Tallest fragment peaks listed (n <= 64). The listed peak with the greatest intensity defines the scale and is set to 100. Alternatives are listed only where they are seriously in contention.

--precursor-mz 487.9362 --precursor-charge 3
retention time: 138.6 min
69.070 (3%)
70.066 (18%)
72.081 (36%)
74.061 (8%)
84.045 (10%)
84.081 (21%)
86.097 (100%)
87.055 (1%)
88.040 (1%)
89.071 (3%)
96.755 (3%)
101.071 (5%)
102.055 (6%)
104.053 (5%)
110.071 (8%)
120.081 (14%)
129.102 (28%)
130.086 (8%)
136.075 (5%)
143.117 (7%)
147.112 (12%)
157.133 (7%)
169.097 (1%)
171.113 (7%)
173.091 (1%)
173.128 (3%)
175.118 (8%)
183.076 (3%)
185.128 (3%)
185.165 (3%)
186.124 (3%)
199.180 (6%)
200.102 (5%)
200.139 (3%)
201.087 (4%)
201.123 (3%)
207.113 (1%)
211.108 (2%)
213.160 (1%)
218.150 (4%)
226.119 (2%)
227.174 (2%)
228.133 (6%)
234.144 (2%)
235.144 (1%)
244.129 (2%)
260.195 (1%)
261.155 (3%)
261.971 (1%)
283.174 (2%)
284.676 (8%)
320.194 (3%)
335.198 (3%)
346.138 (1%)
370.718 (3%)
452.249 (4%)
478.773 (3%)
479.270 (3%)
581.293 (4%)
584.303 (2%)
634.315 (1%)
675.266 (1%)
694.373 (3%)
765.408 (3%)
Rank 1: TPGKEAIAIESFAK, probability 0.99
Chemical formula: C66H108N16O21
Error: -0.5 ppm
Source protein: T-complex protein 1 subunit beta (TRIADDRAFT_61824, B3SC24)
Residues: 459-472
Precursor neutral mass: 1460.787 Da
Matched peaks: imm(P) 70.066, y(1)^2+ 74.061, imm(E-18) 84.045, imm(K-17) 84.081, imm(L/I) 86.097, imm(E) 102.055, imm(F) 120.081, y(1)-18 129.102, y(1)-17 130.086, y(1) 147.112, int(AI-28) 157.133, a(2) 171.113, int(EA-28) 173.091, int(EA-18) 183.076, int(AI) 185.128, int(GK) 186.124, y(2)-18 200.139, int(EA) 201.087, y(2)-17 201.123, y(2) 218.150, a(3) 228.133, int(PGK) 283.174, y(4) 452.249, y(5) 581.293, b(6) 584.303, y(6) 694.373, y(7) 765.408

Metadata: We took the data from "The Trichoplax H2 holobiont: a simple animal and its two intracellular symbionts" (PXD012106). The sample under study is from Trichoplax sp. H2. Proteolytic enzyme: trypsin. Note that the data were acquired on Q Exactive with HCD fragmentation.